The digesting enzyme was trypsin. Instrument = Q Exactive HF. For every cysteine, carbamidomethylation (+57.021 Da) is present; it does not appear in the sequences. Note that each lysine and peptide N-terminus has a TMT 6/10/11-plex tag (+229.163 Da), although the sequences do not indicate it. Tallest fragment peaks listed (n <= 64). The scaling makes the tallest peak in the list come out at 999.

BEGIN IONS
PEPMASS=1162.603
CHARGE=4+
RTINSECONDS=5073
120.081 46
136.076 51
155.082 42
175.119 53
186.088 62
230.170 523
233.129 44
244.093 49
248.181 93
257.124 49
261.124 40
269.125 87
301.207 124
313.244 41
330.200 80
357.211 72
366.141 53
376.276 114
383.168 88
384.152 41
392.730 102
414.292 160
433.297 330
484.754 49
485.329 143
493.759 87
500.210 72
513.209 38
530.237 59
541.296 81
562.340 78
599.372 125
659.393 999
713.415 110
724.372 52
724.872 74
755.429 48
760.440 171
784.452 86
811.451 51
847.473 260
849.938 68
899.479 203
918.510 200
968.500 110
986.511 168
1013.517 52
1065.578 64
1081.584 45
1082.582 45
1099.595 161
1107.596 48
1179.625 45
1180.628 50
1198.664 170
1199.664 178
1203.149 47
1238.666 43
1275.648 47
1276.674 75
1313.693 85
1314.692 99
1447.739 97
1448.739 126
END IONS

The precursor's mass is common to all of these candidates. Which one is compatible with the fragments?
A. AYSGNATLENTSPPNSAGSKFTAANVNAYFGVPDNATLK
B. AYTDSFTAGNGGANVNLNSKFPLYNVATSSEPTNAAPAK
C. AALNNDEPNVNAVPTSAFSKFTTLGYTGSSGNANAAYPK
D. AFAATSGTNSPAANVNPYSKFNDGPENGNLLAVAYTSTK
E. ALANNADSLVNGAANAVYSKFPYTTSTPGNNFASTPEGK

Best fit: E

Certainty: 0.99
Assignments:
Imm-F 120.081
Imm-Y 136.076
internal PG 155.082
internal AN 186.088
cleaved tag 230.170
internal PY-CO 233.129
internal AAN 257.124
internal PY 261.124
internal PGN 269.125
b1 301.207
y4²⁺ 330.200
y1 376.276
internal PGNN 383.168
b2 414.292
y2 433.297
b3 485.329
internal PGNNF 530.237
y3 562.340
b4 599.372
y4 659.393
b5 713.415
y12²⁺ 724.372
y12²⁺+i 724.872
internal YSKF 755.429
y5 760.440
b6 784.452
y6 847.473
b7 899.479
y7 918.510
b8-H2O 968.500
b8 986.511
y8 1065.578
b9-H2O 1081.584
b9-H2O+i 1082.582
b9 1099.595
y9 1179.625
y9+i 1180.628
b10 1198.664
b10+i 1199.664
y10-H2O 1275.648
y12 1447.739
y12+i 1448.739